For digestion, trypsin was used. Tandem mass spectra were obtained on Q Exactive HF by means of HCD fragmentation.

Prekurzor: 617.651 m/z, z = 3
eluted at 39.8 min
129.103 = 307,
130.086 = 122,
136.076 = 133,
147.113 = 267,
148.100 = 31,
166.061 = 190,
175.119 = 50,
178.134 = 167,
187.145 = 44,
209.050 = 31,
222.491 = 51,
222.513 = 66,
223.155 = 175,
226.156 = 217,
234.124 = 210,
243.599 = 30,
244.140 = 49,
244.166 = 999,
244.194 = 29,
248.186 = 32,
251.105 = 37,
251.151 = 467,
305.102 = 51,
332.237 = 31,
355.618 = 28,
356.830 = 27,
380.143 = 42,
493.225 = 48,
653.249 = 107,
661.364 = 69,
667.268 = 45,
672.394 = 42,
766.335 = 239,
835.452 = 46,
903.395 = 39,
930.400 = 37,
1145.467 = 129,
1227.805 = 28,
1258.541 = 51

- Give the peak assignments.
  y1 +K 147.113
y2 +P 244.166
y6 672.394
y7 +Y 835.452
b2 +LH 251.151
b6 667.268
b7 +V 766.335
b8 +H 903.395
y1-H2O 129.103
y1-NH3 130.086
y2-H2O 226.156
a2 223.155
int YTD 380.143
imm. Y 136.076

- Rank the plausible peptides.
  LHGDDEVHLYTDLVPK, 0.99

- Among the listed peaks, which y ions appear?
  y1, y2, y6 and y7.

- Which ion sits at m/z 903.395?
  m/z 903.395 represents b8, namely the first 8 residues (LHGDDEVH), charge 1+.

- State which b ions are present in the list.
  b2, b6, b7 and b8.

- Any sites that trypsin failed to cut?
  Count: 0.